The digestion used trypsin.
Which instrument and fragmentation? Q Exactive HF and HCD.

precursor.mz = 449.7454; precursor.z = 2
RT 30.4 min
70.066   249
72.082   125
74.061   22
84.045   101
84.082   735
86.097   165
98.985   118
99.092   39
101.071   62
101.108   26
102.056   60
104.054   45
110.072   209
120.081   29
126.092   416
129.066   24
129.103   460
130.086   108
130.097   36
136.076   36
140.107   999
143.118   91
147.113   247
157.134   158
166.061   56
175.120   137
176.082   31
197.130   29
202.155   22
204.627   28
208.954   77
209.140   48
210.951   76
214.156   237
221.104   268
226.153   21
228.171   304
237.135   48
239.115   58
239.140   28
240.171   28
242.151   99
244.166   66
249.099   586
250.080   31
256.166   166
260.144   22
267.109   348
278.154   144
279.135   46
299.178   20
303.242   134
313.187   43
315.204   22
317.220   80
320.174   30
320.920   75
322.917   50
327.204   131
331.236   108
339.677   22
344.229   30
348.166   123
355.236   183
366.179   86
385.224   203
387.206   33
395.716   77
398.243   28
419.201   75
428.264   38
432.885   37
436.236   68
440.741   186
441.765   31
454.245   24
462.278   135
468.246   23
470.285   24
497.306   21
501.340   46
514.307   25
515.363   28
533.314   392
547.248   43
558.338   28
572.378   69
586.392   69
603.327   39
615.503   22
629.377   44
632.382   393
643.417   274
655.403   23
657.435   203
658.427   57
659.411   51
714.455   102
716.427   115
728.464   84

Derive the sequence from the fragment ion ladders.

Taking the precursor at m/z 449.7454 with its charge of 2+, we get a neutral mass of 897.476 Da.

The y-ion series, read from the C-terminus, with a start of 19.018 (water plus a proton):
y1 147.113: +128.095 = K
y2 278.154: +131.041 = M
y(n) 462.278: +184.124 = possibly A + L/I
y(n) 533.314: +71.036 = A
y(n) 632.382: +99.068 = V
Delta (MH+ - last y): 266.10 = possibly E + H

b ladder (N-terminus first), start = proton (1.007):
b2 267.109: +266.102 = possibly E + H
b3 366.179: +99.070 = V

The steps fix <266.102>VA<184.124>MK, where a mass stands for residues that they leave open.

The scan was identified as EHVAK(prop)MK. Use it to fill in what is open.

Gap 266.102 -> EH (266.102)
Gap 184.124 -> K(prop) (184.121)
The peptide's calculated mass is 897.474 Da.

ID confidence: 90%
Marked peaks:
ion	m/z
immonium K-17	84.082
b2-18	249.099
y1-18	129.103
y5	632.382
y4	533.314
b2	267.109
y1	147.113
immonium H	110.072
y6^2	385.224
parent-18^2	440.741
int(VAK(prop))	355.236
y2	278.154
y3	462.278
immonium V	72.082
b3-18	348.166
y1-17	130.086
immonium E-18	84.045
b3	366.179
a1	102.056
a2	239.115
immonium M	104.054
b5-18	603.327
int(AK(prop)M)	387.206
immonium K	101.108
y2-18	260.144